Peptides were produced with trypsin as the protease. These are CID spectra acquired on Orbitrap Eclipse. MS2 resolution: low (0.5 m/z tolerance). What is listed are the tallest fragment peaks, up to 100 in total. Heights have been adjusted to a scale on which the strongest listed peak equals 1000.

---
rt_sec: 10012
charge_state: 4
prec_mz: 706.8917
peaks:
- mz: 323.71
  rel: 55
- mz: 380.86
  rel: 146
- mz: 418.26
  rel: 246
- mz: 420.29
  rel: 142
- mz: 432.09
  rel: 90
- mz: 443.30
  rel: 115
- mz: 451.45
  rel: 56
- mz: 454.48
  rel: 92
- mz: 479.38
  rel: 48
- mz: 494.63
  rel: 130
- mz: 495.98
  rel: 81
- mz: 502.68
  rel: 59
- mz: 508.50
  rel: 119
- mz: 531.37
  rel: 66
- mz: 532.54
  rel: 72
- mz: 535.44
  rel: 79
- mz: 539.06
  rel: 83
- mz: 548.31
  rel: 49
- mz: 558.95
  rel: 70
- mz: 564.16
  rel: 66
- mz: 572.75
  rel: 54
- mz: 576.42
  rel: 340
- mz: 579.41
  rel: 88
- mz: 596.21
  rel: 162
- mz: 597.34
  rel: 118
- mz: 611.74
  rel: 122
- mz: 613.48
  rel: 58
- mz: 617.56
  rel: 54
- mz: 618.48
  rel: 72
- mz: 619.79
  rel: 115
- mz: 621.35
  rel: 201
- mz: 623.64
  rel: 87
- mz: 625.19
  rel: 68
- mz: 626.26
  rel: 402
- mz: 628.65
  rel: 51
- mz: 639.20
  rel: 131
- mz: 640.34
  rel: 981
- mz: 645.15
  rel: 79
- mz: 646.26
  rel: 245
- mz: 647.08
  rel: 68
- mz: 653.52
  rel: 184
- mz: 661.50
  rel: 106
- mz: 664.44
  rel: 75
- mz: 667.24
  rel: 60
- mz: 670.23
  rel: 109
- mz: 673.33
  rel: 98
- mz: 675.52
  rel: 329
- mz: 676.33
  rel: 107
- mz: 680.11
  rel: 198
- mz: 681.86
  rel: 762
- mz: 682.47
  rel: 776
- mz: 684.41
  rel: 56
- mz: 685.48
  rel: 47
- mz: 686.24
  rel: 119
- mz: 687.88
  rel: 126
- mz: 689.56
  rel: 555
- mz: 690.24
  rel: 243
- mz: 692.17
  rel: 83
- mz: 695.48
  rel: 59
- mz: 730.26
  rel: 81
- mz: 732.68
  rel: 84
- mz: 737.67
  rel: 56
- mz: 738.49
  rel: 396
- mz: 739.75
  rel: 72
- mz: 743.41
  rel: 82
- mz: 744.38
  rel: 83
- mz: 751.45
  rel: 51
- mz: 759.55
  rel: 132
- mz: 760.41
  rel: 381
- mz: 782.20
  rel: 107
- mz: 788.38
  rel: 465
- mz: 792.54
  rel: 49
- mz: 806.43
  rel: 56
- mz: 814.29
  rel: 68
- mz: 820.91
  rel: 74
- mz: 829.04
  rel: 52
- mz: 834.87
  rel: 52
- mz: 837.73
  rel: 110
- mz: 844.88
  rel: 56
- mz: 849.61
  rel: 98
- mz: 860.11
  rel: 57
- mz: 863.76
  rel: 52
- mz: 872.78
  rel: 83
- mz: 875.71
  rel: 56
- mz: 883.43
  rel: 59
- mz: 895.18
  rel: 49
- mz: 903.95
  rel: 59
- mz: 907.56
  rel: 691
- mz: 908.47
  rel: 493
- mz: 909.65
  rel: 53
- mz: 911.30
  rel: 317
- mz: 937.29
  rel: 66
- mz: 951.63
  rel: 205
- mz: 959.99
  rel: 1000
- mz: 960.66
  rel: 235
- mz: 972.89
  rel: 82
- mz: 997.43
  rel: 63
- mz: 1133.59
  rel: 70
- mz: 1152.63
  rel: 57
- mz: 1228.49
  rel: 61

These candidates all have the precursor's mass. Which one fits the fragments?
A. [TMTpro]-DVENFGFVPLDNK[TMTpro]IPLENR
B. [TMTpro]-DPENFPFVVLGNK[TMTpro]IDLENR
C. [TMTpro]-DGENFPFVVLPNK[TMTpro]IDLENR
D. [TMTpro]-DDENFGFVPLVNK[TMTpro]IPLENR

B, which is [TMTpro]-DPENFPFVVLGNK[TMTpro]IDLENR.

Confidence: 0.99
Marked peaks: 418.26 -> y(3) | 420.29 -> b(1) | 531.37 -> y(4) | 576.42 -> b(7)^2+ | 618.48 -> a(3) | 640.34 -> y(14)^3+ | 646.26 -> y(5) | 647.08 -> y(5) isotope | 653.52 -> y(8)^2+ | 675.52 -> b(9)^2+ | 681.86 -> y(9)^2+ | 738.49 -> y(10)^2+ | 743.41 -> b(4)-NH3 | 751.45 -> b(11)-H2O^2+ | 759.55 -> y(6) | 760.41 -> b(4) or b(11)^2+ | 788.38 -> y(11)^2+ | 837.73 -> y(12)^2+ | 907.56 -> b(5) | 908.47 -> b(5) isotope | 911.30 -> y(13)^2+ | 959.99 -> y(14)^2+ | 1133.59 -> b(7)-H2O